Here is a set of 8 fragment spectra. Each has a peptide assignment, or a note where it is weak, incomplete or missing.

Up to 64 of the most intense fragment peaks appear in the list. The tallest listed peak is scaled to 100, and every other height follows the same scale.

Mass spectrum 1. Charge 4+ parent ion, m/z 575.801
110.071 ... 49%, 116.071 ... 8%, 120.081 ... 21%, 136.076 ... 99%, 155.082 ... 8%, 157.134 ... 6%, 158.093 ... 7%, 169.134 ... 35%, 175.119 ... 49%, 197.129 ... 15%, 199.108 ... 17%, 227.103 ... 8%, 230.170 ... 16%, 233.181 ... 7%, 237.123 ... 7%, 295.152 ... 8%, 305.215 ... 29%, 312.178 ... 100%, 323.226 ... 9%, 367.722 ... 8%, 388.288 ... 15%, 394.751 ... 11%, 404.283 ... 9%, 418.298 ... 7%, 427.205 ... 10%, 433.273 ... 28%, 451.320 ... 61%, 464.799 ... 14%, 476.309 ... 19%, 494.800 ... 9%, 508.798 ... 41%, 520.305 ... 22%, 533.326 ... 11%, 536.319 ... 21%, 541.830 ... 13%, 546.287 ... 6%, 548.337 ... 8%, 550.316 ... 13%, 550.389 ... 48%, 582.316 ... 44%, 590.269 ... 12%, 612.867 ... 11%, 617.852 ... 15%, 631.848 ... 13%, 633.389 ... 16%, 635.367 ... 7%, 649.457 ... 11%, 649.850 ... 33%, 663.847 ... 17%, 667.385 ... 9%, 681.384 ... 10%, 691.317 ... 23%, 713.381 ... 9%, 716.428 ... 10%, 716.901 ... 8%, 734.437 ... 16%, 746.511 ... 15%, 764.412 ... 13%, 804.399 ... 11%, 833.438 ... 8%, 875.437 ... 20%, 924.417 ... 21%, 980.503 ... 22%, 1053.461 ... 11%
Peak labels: 175.119: y1 +R, 312.178: y2 +H, 427.205: y3 +D, 590.269: y4 +Y, 691.317: y5 +T, 804.399: y6 +L, 875.437: y7 +A, 404.283: b1 +(tmtpro)-V, 533.326: b2 +E, 394.751: b4(2+) +VR, 508.798: b6(2+) +PM, 582.316: b7(2+) +M(ox), 663.847: b8(2+) +Y, 713.381: b9(2+) +V, 158.093: y1-NH3, 295.152: y2-NH3, 110.071: imm(H), 136.076: imm(Y), 305.215: intact tag
Proposed peptides:
1. (tmtpro)-VEVRPMM(ox)YVALTYDHR (probable)
Protein: Dihydrolipoyllysine-residue succinyltransferase component of 2-oxoglutarate dehydrogenase complex, mitochondrial (DLST, P36957) | Protein positions: 410-425 | Neutral mass: 2299.175 Da

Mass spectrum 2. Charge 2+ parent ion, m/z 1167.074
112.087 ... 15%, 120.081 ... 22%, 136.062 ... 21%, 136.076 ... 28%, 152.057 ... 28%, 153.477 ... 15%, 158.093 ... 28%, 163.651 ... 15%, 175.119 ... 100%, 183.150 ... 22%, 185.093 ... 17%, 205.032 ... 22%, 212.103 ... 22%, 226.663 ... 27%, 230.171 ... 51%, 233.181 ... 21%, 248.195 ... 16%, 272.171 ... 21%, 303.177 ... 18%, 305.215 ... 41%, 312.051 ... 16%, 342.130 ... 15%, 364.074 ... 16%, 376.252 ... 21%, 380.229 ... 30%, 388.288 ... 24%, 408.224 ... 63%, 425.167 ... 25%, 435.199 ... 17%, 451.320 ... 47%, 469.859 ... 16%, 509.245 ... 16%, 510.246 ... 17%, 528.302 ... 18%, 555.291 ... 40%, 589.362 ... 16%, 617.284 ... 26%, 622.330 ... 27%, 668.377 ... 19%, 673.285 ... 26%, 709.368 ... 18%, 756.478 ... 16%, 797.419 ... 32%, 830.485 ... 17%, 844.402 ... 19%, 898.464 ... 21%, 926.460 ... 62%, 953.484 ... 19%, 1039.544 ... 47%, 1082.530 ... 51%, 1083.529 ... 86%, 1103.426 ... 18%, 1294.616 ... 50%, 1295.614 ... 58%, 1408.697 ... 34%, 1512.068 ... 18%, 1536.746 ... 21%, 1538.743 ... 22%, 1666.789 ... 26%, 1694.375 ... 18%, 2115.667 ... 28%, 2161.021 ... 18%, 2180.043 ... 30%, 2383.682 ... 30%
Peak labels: 175.119: y1 +R, 509.245: y4 +GNY, 622.330: y5 +I, 953.484: y8 +TMV, 1082.530: y9 +E, 1294.616: y11 +PD, 1536.746: y13 +EI, 408.224: b1 +(tmtpro)-C, 555.291: b2 +F, 668.377: b3 +I, 797.419: b4 +E, 926.460: b5 +E, 1039.544: b6 +I, 158.093: y1-NH3, 435.199: y3-NH3, 380.229: a1, 898.464: a5, 342.130: PDE internal, 673.285: PDETMV internal, 112.087: imm(R-NH3), 120.081: imm(F), 136.076: imm(Y), 305.215: intact tag, 1295.614: y11 isotope
Proposed peptides:
1. (tmtpro)-CFIEEIPDETMVIGNYR (secure)
Neutral mass: 2332.133 Da

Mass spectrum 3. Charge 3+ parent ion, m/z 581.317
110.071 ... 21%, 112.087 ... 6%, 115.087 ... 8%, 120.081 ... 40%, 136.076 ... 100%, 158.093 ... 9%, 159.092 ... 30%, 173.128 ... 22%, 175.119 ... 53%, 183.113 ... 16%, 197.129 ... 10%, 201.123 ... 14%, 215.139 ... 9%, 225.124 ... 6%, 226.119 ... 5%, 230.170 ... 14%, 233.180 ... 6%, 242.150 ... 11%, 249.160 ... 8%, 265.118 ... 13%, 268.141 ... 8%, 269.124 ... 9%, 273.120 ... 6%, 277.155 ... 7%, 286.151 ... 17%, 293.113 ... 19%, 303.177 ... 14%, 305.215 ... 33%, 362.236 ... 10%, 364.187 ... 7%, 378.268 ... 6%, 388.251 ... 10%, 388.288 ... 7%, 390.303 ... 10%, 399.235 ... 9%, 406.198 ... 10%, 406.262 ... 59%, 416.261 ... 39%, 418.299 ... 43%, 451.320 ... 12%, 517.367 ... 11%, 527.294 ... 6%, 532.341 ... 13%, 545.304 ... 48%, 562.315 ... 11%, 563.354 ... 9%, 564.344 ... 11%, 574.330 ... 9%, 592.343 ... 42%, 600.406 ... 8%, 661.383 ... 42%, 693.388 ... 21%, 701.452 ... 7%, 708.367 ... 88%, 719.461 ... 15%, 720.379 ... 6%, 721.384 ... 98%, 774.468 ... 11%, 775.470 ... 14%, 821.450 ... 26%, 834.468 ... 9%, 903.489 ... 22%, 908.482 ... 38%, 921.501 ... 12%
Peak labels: 175.119: y1 +R, 303.177: y2 +Q, 416.261: y3 +L, 545.304: y4 +E, 708.367: y5 +Y, 821.450: y6 +L, 908.482: y7 +S, 406.262: b1 +(tmtpro)-T, 592.343: b2 +W, 721.384: b3 +E, 834.468: b4 +L, 921.501: b5 +S, 158.093: y1-NH3, 286.151: y2-NH3, 399.235: y3-NH3, 527.294: y4-H2O, 574.330: b2-H2O, 903.489: b5-H2O, 378.268: a1, 564.344: a2, 693.388: a3, 173.128: LS-CO internal, 183.113: LS-H2O internal, 201.123: LS internal, 242.150: LQ internal, 249.160: LY-CO internal, 265.118: YE-CO internal, 277.155: LY internal, 293.113: YE internal, 364.187: SLY internal, 406.198: LYE internal, 112.087: imm(R-NH3), 136.076: imm(Y), 159.092: imm(W), 305.215: intact tag
Proposed peptides:
1. (tmtpro)-TWELSLYELQR (secure)
Protein: E3 ubiquitin-protein ligase RING2 (RNF2, Q99496) | Protein positions: 16-26 | Neutral mass: 1740.929 Da

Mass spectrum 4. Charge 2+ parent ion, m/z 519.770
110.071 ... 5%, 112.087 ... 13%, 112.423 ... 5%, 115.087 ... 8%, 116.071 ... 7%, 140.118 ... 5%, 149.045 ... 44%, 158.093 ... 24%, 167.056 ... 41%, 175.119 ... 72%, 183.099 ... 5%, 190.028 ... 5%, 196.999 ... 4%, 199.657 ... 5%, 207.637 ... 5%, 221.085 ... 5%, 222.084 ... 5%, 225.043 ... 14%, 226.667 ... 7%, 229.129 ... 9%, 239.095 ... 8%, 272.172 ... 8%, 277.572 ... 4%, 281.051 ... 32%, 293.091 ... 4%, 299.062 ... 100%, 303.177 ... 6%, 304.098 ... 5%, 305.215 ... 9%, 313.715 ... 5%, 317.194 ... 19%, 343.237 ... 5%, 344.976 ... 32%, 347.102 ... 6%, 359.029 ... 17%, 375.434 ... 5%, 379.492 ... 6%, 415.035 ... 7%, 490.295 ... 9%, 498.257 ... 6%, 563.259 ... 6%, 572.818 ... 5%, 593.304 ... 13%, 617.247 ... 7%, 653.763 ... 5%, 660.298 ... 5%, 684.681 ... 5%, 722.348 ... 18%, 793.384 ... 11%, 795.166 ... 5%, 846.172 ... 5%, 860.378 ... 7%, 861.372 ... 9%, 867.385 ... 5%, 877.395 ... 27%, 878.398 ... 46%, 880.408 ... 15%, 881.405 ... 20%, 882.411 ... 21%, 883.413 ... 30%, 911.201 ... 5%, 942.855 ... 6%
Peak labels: 175.119: y1 +R, 317.194: y3 +AA, 490.295: b2 +(tmtpro)-AN, 593.304: b3 +C, 722.348: b4 +E, 793.384: b5 +A, 158.093: y1-NH3, 229.129: y2-NH3, 304.098: CEA internal, 347.102: NCE internal, 112.087: imm(R-NH3), 305.215: intact tag
Proposed peptides:
1. (tmtpro)-ANCEAAR (probable)
Protein: Vigilin (HDLBP, Q00341) | Protein positions: 634-640 | Neutral mass: 1037.525 Da

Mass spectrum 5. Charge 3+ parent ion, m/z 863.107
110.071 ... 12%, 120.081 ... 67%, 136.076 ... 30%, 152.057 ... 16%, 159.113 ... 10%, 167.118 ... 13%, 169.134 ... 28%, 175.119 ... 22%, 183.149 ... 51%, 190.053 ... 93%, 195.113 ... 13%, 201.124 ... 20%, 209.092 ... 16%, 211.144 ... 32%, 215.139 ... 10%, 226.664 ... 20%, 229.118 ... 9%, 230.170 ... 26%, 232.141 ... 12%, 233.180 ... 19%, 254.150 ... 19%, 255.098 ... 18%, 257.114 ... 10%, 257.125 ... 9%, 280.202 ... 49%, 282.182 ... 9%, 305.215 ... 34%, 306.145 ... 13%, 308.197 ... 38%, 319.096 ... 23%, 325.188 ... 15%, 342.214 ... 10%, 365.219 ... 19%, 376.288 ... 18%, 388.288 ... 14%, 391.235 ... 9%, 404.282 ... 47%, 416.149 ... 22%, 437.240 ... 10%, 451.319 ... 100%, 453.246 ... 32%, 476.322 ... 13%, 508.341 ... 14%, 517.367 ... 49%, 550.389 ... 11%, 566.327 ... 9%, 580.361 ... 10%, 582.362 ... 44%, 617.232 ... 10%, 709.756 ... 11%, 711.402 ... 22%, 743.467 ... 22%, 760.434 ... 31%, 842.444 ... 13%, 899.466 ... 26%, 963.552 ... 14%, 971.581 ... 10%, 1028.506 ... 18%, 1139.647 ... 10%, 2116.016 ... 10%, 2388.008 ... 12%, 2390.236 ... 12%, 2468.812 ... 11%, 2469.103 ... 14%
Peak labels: 451.319: y1 +K(tmtpro), 582.362: y2 +M, 711.402: y3 +E, 842.444: y4 +M, 899.466: y5 +G, 1028.506: y6 +E, 190.053: b1 +(ac)-M(ox), 319.096: b2 +E, 416.149: b3 +P, 255.098: b2-CH4SO, 254.150: PVG internal, 257.125: GAQ internal, 282.182: PLA internal, 308.197: PPL internal, 325.188: PVGA internal, 437.240: EPPL internal, 453.246: PVGAQ internal, 305.215: intact tag
Proposed peptides:
1. (ac)-M(ox)EPPLPVGAQPLATVEGMEMK(tmtpro) (probable)
Protein: Inositol polyphosphate 5-phosphatase OCRL (OCRL, Q01968) | Protein positions: 1-21 | Neutral mass: 2586.299 Da

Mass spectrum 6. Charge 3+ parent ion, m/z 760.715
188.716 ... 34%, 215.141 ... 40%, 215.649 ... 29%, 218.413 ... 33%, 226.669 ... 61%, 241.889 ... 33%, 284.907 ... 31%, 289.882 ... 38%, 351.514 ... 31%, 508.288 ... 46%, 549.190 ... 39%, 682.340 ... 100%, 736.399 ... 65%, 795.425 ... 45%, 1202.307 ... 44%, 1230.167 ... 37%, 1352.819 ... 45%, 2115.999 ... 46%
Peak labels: 508.288: y4, 736.399: y6 +ID, 682.340: b3 +(tmtpro)-M(ox)TE, 795.425: b4 +L
Proposed peptides:
1. (tmtpro)-M(ox)TELETAM(ox)GMIIDVFSR (uncertain)
2. (tmtpro)-M(ox)TELETAMGM(ox)IIDVFSR (uncertain)
Protein: Protein S100-P (S100P, P25815) | Protein positions: 1-17 | Neutral mass: 2279.123 Da

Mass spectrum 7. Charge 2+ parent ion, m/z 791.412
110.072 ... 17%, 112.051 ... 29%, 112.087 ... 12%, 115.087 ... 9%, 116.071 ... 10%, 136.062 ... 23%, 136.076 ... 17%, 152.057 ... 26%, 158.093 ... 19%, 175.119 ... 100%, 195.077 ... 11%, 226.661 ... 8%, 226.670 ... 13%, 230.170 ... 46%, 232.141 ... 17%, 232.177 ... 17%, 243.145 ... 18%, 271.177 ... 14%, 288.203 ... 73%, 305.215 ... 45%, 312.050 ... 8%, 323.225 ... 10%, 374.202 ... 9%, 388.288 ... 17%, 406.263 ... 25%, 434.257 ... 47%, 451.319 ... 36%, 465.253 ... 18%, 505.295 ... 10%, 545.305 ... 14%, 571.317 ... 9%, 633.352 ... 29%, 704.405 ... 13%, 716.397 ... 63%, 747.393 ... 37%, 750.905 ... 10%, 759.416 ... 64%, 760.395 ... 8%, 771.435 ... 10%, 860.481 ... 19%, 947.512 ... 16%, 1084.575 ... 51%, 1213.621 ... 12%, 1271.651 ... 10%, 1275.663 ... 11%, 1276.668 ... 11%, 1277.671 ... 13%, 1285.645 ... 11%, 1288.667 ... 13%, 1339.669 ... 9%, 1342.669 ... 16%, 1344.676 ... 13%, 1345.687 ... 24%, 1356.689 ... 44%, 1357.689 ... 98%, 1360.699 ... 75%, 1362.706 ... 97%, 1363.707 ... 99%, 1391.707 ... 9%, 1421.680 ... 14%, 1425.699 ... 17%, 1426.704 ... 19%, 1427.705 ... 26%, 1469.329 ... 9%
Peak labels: 175.119: y1 +R, 288.203: y2 +I, 434.257: b1 +(tmtpro)-E, 505.295: b2 +A, 633.352: b3 +Q, 747.393: b4 +N, 860.481: b5 +L, 947.512: b6 +S, 158.093: y1-NH3, 271.177: y2-NH3, 571.317: y5-CH4SO, 771.435: y7-CH4SO, 1084.575: y10-CH4SO, 406.263: a1, 759.416: precursor-CH4SO(2+), 112.087: imm(R-NH3), 305.215: intact tag
Proposed peptides:
1. (tmtpro)-EAQNLSAM(ox)EIR (secure)
Protein: Isoleucine--tRNA ligase, mitochondrial (IARS2, Q9NSE4) | Protein positions: 171-181 | Neutral mass: 1580.809 Da

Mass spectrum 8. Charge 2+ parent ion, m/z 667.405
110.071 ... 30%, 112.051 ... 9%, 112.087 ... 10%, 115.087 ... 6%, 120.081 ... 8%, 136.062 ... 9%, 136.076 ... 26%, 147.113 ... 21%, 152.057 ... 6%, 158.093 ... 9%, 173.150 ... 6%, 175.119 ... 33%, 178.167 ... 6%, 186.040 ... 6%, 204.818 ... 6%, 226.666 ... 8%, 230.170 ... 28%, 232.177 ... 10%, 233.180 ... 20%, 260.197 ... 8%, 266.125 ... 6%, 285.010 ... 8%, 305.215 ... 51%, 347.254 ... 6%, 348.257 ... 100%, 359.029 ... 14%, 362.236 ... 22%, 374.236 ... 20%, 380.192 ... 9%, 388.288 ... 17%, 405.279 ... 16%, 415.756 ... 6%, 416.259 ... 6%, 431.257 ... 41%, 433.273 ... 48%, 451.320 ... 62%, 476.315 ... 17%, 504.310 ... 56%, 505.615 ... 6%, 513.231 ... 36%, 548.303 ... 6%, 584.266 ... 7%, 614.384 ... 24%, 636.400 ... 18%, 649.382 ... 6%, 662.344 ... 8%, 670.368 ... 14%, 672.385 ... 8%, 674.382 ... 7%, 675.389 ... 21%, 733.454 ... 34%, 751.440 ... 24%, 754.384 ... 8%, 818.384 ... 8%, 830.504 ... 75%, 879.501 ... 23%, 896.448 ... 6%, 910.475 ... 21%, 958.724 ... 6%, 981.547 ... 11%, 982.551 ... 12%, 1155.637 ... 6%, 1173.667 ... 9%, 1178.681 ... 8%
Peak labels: 451.320: y1 +K(tmtpro), 636.400: y3 +GQ, 733.454: y4 +P, 830.504: y5 +P, 415.756: y5(2+), 362.236: b1 +(tmtpro)-G, 433.273: b2 +A, 504.310: b3 +A, 405.279: a2, 476.315: a3, 380.192: PPGQ internal, 305.215: intact tag, 416.259: y5(2+) isotope
Proposed peptides:
1. (tmtpro)-GAAPPGQK(tmtpro) (secure)
Protein: Microtubule-associated protein tau (MAPT, P10636) | Protein positions: 473-480 | Neutral mass: 1332.795 Da

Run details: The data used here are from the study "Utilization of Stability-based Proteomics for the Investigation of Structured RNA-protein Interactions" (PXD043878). The sample derives from Homo sapiens. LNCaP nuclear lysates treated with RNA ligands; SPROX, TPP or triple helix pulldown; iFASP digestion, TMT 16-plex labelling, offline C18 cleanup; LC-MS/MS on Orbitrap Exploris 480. The sample: strain: LNCaP; material: nuclear lysate. Proteins were proteolysed with trypsin. Recorded with HCD fragmentation (instrument: Orbitrap Exploris 480).